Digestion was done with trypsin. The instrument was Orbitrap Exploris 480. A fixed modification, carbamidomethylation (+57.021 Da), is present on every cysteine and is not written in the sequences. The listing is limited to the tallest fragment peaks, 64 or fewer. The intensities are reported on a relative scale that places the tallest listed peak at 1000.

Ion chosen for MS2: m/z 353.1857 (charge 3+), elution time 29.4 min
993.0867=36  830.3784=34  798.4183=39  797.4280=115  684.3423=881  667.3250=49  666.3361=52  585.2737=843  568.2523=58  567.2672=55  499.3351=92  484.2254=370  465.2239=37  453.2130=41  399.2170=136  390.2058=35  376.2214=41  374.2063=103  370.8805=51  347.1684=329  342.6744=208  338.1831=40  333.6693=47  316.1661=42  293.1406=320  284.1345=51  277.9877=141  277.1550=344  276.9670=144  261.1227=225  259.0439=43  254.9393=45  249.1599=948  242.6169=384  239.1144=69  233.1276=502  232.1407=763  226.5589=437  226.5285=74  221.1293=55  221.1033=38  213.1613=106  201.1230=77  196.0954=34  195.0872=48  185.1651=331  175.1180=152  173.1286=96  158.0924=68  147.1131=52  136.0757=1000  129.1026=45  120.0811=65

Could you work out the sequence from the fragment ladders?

Given a precursor m/z of 353.1857 and a charge of 3+, the neutral mass equals 1056.535 Da.

Reading from the C-terminal end, the y series starts at water plus a proton (19.018):
y1 175.1180: +156.1002 = R
y2 232.1407: +57.0227 = G
y3 347.1684: +115.0277 = D
y4 484.2254: +137.0570 = H
y5 585.2737: +101.0483 = T
y6 684.3423: +99.0686 = V
y7 797.4280: +113.0857 = L/I
Remainder from the last y ion to MH+: 260.11 = maybe L/I + M(+15.99), or P + Y; order not shown

b ladder, read from the N-terminal end, beginning with a proton (1.007):
b2 261.1227: +260.1154 = maybe L/I + M(+15.99), or P + Y; order not shown
b3 374.2063: +113.0836 = L/I

These steps get as far as [260.1154 Da]LVTHDGR, leaving the gaps open. Each L may be isoleucine.

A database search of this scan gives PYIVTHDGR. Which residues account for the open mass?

260.1154: PY, 260.116 by calculation
Whole peptide: calculated 1056.535 Da, measured 1056.535.

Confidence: 99%
Peak assignments: 175.1180 -> y1, 232.1407 -> y2, 347.1684 -> y3, 484.2254 -> y4, 242.6169 -> y4^2+, 585.2737 -> y5, 293.1406 -> y5^2+, 684.3423 -> y6, 342.6744 -> y6^2+, 797.4280 -> y7, 399.2170 -> y7^2+, 261.1227 -> b2, 374.2063 -> b3, 158.0924 -> y1-NH3, 567.2672 -> y5-H2O, 568.2523 -> y5-NH3, 284.1345 -> y5-H2O^2+, 666.3361 -> y6-H2O, 333.6693 -> y6-H2O^2+, 233.1276 -> a2, 173.1286 -> int. VT-CO, 185.1651 -> int. IV-CO, 201.1230 -> int. VT, 213.1613 -> int. IV, 221.1033 -> int. TH-H2O, 239.1144 -> int. TH, 249.1599 -> int. YI-CO, 277.1550 -> int. YI, 338.1831 -> int. VTH, 376.2214 -> int. YIV, 136.0757 -> Imm-Y